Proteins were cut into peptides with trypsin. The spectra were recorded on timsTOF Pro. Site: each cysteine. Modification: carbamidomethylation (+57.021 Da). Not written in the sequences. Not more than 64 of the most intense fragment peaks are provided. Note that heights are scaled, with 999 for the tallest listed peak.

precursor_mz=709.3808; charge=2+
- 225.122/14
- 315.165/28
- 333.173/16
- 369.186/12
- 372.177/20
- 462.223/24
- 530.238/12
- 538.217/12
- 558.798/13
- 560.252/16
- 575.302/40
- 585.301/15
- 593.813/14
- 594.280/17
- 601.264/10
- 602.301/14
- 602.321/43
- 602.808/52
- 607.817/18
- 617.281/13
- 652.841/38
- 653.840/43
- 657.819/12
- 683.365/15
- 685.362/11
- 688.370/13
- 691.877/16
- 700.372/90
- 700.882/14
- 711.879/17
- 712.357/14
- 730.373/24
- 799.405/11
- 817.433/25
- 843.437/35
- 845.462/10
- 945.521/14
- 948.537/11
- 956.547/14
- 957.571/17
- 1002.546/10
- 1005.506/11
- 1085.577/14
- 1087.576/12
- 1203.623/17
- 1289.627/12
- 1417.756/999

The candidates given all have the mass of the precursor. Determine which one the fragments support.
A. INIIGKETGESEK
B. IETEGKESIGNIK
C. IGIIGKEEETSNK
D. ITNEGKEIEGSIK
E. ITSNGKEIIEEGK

Pick E, ITSNGKEIIEEGK. b and y ions matched in the spectrum: 1 for A, 3 for B, 1 for C, 3 for D and 14 for E.

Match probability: 99%
Marked peaks:
315.165 → y(3)-H2O
333.173 → y(3)
372.177 → internal-IEE
462.223 → y(4)
558.798 → y(10)++
575.302 → y(5)
593.813 → y(11)-NH3++
602.321 → y(11)++
607.817 → b(11)++
652.841 → y(12)++
700.372 → p-H2O++
712.357 → b(7)-H2O
730.373 → b(7)
799.405 → y(7)-H2O
817.433 → y(7)
945.521 → y(8)
956.547 → b(9)
1002.546 → y(9)
1085.577 → b(10)
1203.623 → y(11)
1417.756 → p